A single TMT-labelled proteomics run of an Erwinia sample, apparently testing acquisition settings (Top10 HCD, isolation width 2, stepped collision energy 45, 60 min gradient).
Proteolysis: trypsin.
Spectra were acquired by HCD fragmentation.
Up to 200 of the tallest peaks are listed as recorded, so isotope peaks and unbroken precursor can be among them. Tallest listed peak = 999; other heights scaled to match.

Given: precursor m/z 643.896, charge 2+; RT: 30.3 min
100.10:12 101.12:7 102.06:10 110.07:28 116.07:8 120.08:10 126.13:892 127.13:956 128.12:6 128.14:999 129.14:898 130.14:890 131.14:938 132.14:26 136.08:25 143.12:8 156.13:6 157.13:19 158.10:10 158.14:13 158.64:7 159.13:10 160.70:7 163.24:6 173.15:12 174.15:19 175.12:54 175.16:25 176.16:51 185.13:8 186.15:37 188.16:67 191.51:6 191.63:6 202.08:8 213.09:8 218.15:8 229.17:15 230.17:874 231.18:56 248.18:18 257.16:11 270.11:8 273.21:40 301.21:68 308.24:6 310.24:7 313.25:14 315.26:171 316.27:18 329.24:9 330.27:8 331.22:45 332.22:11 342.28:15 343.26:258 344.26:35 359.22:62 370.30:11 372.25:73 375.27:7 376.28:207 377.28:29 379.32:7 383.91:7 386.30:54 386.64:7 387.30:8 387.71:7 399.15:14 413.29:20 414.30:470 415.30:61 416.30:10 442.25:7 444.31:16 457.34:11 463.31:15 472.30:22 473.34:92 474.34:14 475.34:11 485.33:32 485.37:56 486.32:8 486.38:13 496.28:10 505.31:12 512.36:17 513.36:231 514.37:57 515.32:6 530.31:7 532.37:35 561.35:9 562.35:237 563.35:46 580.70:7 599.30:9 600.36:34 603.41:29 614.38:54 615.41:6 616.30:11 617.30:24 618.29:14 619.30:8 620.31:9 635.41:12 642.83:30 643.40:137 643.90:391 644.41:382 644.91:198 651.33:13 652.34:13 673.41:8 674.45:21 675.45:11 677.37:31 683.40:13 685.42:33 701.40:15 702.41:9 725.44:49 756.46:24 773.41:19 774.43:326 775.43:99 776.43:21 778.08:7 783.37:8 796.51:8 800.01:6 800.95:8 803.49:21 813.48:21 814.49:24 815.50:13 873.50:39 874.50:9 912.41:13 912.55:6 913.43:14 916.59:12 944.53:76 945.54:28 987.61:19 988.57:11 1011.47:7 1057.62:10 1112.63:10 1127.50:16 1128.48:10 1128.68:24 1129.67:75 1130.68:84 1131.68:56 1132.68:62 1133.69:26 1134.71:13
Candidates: {"(tmt)-IAVPDGEK(tmt)": "very strong, 99%"}
Elemental formula: C52[13C]8H101N11[15N]2O17 | Calculated monoisotopic mass: 1285.7647 Da | Share of listed intensity explained: 80% | Bonds covered: 6 of 7 | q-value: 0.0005 | Observed mass: 1285.777 Da | Order not shown by the fragments: G6-E7
Assigned peaks: imm E at 102.06; reporter at 126.13; reporter at 127.13; reporter at 128.12; reporter at 128.14; reporter at 129.14; reporter at 130.14; reporter at 131.14; reporter 13C at 132.14; int PD at 213.09; whole tag at 230.17; whole tag 13C at 231.18; a1 at 315.26; a1 13C at 316.27; b1 at 343.26; b1 13C at 344.26; y1 at 376.28; y1 13C at 377.28; a2 at 386.30; a2 13C at 387.30; y5²⁺ at 387.71; int PDGE at 399.15; b2 at 414.30; b2 13C at 415.30; b2 13C2 at 416.30; b3 at 513.36; b3 13C at 514.37; y3 at 562.35; y3 13C at 563.35; precursor²⁺ at 643.90; precursor²⁺ 13C at 644.41; precursor²⁺ 13C2 at 644.91; y4 at 677.37; b5 at 725.44; y5 at 774.43; y5 13C at 775.43; y5 13C2 at 776.43; y6 at 873.50; y6 13C at 874.50; y7 at 944.53; y7 13C at 945.54